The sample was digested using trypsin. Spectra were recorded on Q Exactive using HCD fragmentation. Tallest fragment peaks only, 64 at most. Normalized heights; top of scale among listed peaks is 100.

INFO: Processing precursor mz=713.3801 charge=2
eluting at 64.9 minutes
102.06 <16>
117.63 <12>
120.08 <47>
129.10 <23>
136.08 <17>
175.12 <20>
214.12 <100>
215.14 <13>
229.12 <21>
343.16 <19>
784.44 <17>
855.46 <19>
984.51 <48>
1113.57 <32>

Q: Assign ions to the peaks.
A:
* 175.12 = y1
* 784.44 = y6
* 855.46 = y7
* 984.51 = y8
* 1113.57 = y9
* 214.12 = b2
* 229.12 = int VE
* 343.16 = int NVE
* 102.06 = immonium E
* 120.08 = immonium F
* 136.08 = immonium Y

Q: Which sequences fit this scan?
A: VNVEEAFYSLVR
Probability correct: 99%

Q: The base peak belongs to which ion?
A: m/z 214.12 = b2; the first 2 residues (VN), charge 1+.